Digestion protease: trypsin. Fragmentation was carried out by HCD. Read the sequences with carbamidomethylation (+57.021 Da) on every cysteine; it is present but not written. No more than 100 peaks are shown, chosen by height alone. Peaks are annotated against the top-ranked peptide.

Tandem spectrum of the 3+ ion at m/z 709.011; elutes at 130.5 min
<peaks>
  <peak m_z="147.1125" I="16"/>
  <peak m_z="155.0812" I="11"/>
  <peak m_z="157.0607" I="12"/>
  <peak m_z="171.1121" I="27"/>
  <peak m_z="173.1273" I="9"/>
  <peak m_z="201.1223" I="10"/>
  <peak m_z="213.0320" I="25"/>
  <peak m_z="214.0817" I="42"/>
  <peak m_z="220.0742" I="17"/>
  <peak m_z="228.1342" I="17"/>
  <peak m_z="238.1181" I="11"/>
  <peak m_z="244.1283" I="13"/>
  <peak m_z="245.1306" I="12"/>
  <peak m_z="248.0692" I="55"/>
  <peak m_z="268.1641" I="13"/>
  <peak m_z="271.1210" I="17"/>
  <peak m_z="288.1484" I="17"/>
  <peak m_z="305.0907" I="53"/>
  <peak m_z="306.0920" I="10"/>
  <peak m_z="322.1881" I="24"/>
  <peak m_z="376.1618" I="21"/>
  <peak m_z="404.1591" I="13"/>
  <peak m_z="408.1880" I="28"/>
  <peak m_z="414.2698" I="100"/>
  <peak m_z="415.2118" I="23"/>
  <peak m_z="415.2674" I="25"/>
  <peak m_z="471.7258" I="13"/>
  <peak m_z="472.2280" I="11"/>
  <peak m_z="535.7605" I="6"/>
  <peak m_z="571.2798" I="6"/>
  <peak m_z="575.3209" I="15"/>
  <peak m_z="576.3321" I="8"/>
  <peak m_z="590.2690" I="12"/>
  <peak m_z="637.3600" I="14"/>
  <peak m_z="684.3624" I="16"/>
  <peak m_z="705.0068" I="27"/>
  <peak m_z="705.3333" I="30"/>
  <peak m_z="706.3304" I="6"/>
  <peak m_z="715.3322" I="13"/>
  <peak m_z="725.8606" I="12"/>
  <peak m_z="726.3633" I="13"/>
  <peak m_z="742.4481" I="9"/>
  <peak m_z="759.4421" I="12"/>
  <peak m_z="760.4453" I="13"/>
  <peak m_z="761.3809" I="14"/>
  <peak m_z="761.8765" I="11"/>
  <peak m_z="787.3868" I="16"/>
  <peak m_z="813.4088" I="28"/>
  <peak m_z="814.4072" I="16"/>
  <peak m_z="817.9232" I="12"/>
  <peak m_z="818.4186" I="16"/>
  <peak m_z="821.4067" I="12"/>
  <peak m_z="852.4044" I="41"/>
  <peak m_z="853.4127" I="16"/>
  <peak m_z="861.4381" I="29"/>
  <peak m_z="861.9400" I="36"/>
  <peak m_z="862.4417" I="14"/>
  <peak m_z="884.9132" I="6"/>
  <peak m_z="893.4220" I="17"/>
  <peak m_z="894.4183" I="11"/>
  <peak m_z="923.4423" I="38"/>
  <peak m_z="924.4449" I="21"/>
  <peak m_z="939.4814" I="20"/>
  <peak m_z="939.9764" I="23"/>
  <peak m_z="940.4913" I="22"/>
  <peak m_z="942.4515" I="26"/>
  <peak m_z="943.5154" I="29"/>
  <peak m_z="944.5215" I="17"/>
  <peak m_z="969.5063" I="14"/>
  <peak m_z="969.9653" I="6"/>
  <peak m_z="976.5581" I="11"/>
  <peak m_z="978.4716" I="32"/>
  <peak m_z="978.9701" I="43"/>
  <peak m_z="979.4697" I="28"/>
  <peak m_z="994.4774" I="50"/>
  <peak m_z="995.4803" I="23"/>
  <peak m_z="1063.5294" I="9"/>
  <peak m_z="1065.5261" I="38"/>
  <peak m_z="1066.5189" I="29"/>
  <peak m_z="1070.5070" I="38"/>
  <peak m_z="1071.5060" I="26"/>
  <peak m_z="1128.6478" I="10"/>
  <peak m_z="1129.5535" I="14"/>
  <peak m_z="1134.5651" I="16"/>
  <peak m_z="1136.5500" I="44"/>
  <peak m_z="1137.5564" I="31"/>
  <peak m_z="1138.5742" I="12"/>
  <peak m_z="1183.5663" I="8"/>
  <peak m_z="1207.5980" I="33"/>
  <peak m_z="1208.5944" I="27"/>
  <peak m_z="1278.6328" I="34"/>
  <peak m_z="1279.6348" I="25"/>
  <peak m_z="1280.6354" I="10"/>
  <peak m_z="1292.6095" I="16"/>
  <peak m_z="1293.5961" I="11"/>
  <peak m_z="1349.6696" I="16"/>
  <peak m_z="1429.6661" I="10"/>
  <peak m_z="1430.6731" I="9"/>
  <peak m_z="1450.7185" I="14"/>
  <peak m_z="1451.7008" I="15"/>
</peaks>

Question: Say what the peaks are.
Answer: y(1) 147.1125; y(7) 852.4044; y(8) 923.4423; y(9) 994.4774; y(10) 1065.5261; y(11) 1136.5500; y(12) 1207.5980; y(13) 1278.6328; y(14) 1349.6696; y(15) 1450.7185; y(15) 2+ 725.8606; y(16) 2+ 761.3809; y(17) 2+ 817.9232; y(18) 2+ 861.4381; y(20) 2+ 939.4814; b(2) 248.0692; b(3) 305.0907; b(4) 404.1591; a(2) 220.0742; a(4) 376.1618; internal GVS 244.1283; b(3) iso1 306.0920; y(15) 2+ iso1 726.3633; y(16) 2+ iso1 761.8765; y(17) 2+ iso1 818.4186; y(7) iso1 853.4127; y(18) 2+ iso1 861.9400; y(18) 2+ iso2 862.4417; y(8) iso1 924.4449; y(20) 2+ iso1 939.9764; y(9) iso1 995.4803; y(11) iso1 1137.5564; y(12) iso1 1208.5944; y(13) iso1 1279.6348; y(13) iso2 1280.6354

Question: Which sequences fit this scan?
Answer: SCGVSLATAAAAAAAFGDEEKK
How sure: very strong, 99%
Another precursor seems to contribute: MRPWLEEQINSNTIPGLK, charge 3, m/z 709.38; its peaks: b(2) 288.1484; y(4) 414.2698; b(4) 571.2798; b(5) 684.3624; y(7) 742.4481; b(6) 813.4088; b(7) 942.4515; y(9) 943.5154; b(8) 1070.5070